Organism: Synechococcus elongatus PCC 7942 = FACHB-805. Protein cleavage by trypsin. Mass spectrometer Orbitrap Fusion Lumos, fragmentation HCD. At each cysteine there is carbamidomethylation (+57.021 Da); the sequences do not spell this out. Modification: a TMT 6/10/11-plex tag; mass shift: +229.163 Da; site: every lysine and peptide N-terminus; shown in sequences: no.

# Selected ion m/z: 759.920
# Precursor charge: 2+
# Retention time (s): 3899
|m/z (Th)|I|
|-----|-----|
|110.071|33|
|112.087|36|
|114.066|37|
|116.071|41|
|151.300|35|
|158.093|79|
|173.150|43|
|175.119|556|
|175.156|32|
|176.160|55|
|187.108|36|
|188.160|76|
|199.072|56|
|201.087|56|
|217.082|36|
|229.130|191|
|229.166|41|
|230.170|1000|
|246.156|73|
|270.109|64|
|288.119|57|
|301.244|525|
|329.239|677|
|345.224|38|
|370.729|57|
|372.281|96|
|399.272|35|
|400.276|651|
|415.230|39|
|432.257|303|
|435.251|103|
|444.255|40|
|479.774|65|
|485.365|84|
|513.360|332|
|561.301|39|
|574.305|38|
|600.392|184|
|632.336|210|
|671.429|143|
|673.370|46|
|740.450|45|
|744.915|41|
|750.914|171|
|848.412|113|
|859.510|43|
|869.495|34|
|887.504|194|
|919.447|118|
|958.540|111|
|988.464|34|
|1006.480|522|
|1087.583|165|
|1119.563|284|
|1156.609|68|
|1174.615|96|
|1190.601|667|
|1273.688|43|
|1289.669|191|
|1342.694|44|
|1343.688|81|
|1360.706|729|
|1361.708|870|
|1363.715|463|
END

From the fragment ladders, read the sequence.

The precursor sits at m/z 759.920 with charge 2+, so the neutral mass is 1517.825 Da.

Beginning at water plus a proton (19.018), read the y ions from the C-terminus:
y1 175.119: +156.101 = R
y2 246.156: +71.037 = A
y3 345.224: +99.068 = V
y4 432.257: +87.033 = S
y5 561.301: +129.044 = E
y6 632.336: +71.035 = A
y8 848.412: +216.076 = a gap that could be D + T, or E + S
y9 919.447: +71.035 = A
y10 1006.480: +87.033 = S
y11 1119.563: +113.083 = L/I
y12 1190.601: +71.038 = A
Remainder from the last y ion to MH+: 328.23 = V with the terminal +229.16

b ladder, starting at 1.007 for a proton, read from the N-terminus:
b1 329.239: +328.232 = V with the terminal +229.16
b2 400.276: +71.037 = A
b3 513.360: +113.084 = L/I
b4 600.392: +87.032 = S
b5 671.429: +71.037 = A
b7 887.504: +216.075 = a gap that could be D + T, or E + S
b8 958.540: +71.036 = A
b9 1087.583: +129.043 = E
b10 1174.615: +87.032 = S
b11 1273.688: +99.073 = V
Difference between MH+ less water and the last b ion: 227.13 = a gap that could be A + R, or L/I + N, or Q + V

Result: VALSA[216.075]AESVAR, incomplete where a mass is shown. Each L may be isoleucine.

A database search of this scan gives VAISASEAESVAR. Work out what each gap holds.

SE weighs 216.075, for the gap of 216.075.
Peptide mass: 1517.825 Da (calculated).

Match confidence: 99%
Peak assignments:
112.09 → imm. R-NH3
158.09 → y(1)-NH3
175.12 → y(1)
187.11 → int(SV)
199.07 → int(SE-H2O)
201.09 → int(EA)
217.08 → int(SE)
229.13 → y(2)-NH3
230.17 → cleaved tag
246.16 → y(2)
270.11 → int(ASE-H2O)
288.12 → int(ASE)
301.24 → a(1)
329.24 → b(1)
345.22 → y(3)
372.28 → a(2)
400.28 → b(2)
415.23 → y(4)-NH3
432.26 → y(4)
485.37 → a(3)
513.36 → b(3)
561.30 → y(5)
600.39 → b(4)
632.34 → y(6)
671.43 → b(5)
740.45 → b(6)-H2O
750.91 → p-H2O++
848.41 → y(8)
859.51 → a(7)
869.50 → b(7)-H2O
887.50 → b(7)
919.45 → y(9)
958.54 → b(8)
988.46 → y(10)-H2O
1006.48 → y(10)
1087.58 → b(9)
1119.56 → y(11)
1156.61 → b(10)-H2O
1174.62 → b(10)
1190.60 → y(12)
1273.69 → b(11)